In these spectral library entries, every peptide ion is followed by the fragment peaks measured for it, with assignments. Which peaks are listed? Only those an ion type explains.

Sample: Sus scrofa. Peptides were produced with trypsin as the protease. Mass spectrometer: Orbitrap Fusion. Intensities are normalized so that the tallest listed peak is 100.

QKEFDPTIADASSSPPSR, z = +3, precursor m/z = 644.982
159.079	7	internal-AS
171.115	5	internal-PT-CO
175.120	13	y1+
181.099	7	internal-PT-H2O
187.074	9	internal-AD
199.110	9	internal-PT
228.634	15	y4++
239.152	8	b2-H2O+
240.136	8	b2-NH3+
258.111	5	internal-ADA
300.159	9	internal-IAD
359.209	12	y3+
414.702	9	b7-H2O++
423.707	6	b7++
438.248	6	y4-H2O+
439.237	18	y4-NH3+
456.263	84	y4+
471.248	10	b8-H2O++
480.249	6	b8++
498.262	10	internal-PTIAD
543.296	44	y5+
564.279	12	b10-H2O++
573.286	8	b10++
602.304	8	y17+++
613.302	5	y6-NH3+
630.326	74	y6+
648.305	13	b5+
699.348	6	y7-H2O+
700.337	6	y7-NH3+
717.363	100	y7+
770.391	5	y8-H2O+
788.402	54	y8+
828.401	36	b7-H2O+
830.389	12	y16-NH3++
846.413	23	b7+
885.422	9	y9-H2O+
903.430	67	y9+
941.482	9	b8-H2O+
942.480	13	b8-NH3+
956.459	10	y10-H2O+
974.467	61	y10+
1087.553	11	y11+
1128.536	7	b10-NH3+
Est. probability: 0.99

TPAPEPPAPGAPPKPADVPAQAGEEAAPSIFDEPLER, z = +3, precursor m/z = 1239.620
175.120	8	y1+
199.109	11	b2+
227.104	8	internal-PE
266.153	10	internal-PAP
270.147	16	b3+
297.160	6	internal-PAQ
323.211	11	internal-PPK
395.196	5	internal-PAPE
491.268	14	internal-PPAPGA
496.245	32	b5+
514.304	23	y4+
606.333	7	internal-PPKPAD
643.348	33	y5+
743.383	7	b8-H2O+
758.378	8	y6+
761.392	24	b8+
796.424	6	b17++
905.447	20	y7+
968.495	9	b11-H2O+
986.505	52	b11+
1014.004	13	y19++
1029.541	5	b22++
1122.578	6	b24++
1149.923	6	y34+++
1150.252	16	y34+++ iso1
1202.617	100	y10+
1258.137	8	b27++
1258.644	17	b27++ iso1
1273.654	26	y11+
1344.688	22	y12+
1366.200	18	y26++
1473.748	13	y13+
1478.757	20	y29++
1562.804	8	y31++
1602.794	7	y14+
1611.326	23	y32++
1659.804	17	y15+
1690.900	12	b18+
1730.838	11	y16+
Est. probability: 0.99

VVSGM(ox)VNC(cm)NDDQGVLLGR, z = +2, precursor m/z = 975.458
171.151	14	a2+
175.121	15	y1+
199.148	10	b2+
232.143	58	y2+
292.101	20	internal-SGM(ox)
345.229	34	y3+
391.171	24	internal-VSGM(ox)
458.316	68	y4+
462.246	7	a5+
490.242	23	b5+
614.410	26	y6+
730.856	7	y13++
742.472	22	y7+
857.501	27	y8+
943.475	8	precursor-CH4SO++
943.980	11	precursor-CH4SO++ iso1
966.464	9	precursor-H2O++
972.519	21	y9+
1086.571	32	y10+
1247.596	58	y11+
1344.605	13	y12-NH3+
1361.642	100	y12+
1460.715	38	y13+
1751.779	8	y16+
Est. probability: 0.99

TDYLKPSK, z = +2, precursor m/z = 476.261
129.103	77	y1-H2O+
130.087	20	y1-NH3+
136.077	72	imm Y
147.114	32	y1+
185.094	6	internal-PS
189.089	31	a2+
199.074	7	b2-H2O+
217.084	41	b2+
234.147	16	y2+
242.189	12	internal-LK
251.105	12	internal-DY-CO
279.101	10	internal-DY
313.190	16	y3-H2O+
331.201	100	y3+
368.228	13	y6++
380.149	17	b3+
425.742	7	y7++
441.288	10	y4-H2O+
459.298	26	y4+
572.386	24	y5+
735.450	32	y6+
850.478	10	y7+
Est. probability: 0.99

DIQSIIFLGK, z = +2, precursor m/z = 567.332
120.081	2	imm F
129.102	3	y1-H2O+
147.112	3	y1+
186.124	2	y2-H2O+
198.087	4	internal-QS-H2O
201.123	100	a2+
204.134	16	y2+
216.098	2	internal-QS
229.118	16	b2+
233.165	1	internal-IF-CO
242.150	2	internal-IQ
261.159	3	internal-IF
314.207	4	internal-SII
317.218	15	y3+
329.182	2	a3+
339.165	2	b3-H2O+
357.177	9	b3+
374.245	2	internal-IIF
426.198	8	b4-H2O+
442.268	2	internal-IQSI
444.209	4	b4+
444.271	30	y8-H2O++
453.276	3	y8++
461.275	6	internal-SIIF
464.286	30	y4+
539.283	5	b5-H2O+
577.370	26	y5+
690.453	12	y6+
759.478	1	y7-H2O+
777.484	45	y7+
887.531	6	y8-H2O+
888.518	20	y8-NH3+
905.541	29	y8+
Est. probability: 0.99